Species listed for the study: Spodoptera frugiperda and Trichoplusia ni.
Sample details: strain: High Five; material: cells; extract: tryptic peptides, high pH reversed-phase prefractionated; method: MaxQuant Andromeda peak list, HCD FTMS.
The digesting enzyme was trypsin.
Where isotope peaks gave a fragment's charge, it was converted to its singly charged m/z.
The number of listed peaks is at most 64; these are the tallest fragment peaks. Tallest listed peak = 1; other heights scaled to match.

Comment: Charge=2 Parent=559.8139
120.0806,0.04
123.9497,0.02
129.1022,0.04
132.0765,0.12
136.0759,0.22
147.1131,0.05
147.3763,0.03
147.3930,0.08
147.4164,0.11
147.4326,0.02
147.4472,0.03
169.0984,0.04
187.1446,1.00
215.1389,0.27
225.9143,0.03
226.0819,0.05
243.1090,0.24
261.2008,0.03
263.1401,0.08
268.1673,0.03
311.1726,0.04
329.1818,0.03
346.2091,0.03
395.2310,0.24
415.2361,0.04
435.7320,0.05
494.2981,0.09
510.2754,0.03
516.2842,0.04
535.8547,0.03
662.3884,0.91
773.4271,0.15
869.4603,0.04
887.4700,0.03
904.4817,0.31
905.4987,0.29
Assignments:
147.1131  y1
395.2310  y3
494.2981  y4
662.3884  y6
904.4817  y8
215.1389  b2
329.1818  b3
129.1022  y1-H2O
773.4271  y7-NH3
887.4700  y8-NH3
311.1726  b3-H2O
187.1446  a2
169.0984  int PA
243.1090  int NQ
268.1673  int PAV
415.2361  int PAVF
516.2842  int PAVFT
120.0806  immonium F
Best candidate: TLNQPAVFTK, 0.99
Mods: none
Formula: C51H83N13O15
Calculated monoisotopic mass: 1117.6132 Da
Precursor error: +0.1 ppm
Cleavages seen: 6 of 9
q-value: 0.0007
Protein: Mediator of RNA polymerase II transcription subunit 12-like isoform X1 (LOC113492783, A0A7E5VDB2)
Organism: Trichoplusia ni
Measured neutral mass: 1117.613 Da
Order not shown by the fragments: T1-L2, P5-A6, F8-T9